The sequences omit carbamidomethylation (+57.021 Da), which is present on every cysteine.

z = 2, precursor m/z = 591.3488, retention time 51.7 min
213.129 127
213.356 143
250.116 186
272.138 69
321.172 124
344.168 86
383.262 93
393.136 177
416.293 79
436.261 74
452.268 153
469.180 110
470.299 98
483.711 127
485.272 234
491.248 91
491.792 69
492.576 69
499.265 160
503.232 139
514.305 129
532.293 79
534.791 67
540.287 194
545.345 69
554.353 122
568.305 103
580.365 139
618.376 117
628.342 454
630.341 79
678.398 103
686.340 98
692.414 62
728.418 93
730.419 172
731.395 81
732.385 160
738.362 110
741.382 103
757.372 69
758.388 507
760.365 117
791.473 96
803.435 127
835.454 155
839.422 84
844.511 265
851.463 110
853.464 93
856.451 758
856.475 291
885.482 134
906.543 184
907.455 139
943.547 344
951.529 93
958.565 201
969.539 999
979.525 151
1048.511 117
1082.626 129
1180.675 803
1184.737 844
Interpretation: VIIVENPEIR
Probability correct: 99%
Modifications: none
Elemental formula: C53H92N14O16
Calculated mass: 1180.6816 Da
Bond coverage: 6 of 9
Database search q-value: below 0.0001
Protein match: Nitroreductase (SAMN05444388_102460, A0A1M5JBM0)
Protein positions: 49-58
Measured neutral mass: 1180.683 Da
Peak annotations: 514.305 y(4); 628.342 y(5); 757.372 y(6); 856.451 y(7); 969.539 y(8); 485.272 y(8)²⁺; 1082.626 y(9); 554.353 b(5); 839.422 y(7)-NH3; 951.529 y(8)-H2O

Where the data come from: Source species: Flavobacterium johnsoniae. Outer membrane or OMV proteins digested by FASP with trypsin; nanoLC (C18 Aurora 25 cm, 60 min gradient) on timsTOF Pro with DDA-PASEF. Sample conditions: medium: CYE medium. The proteins had been digested by trypsin. Spectra from timsTOF Pro.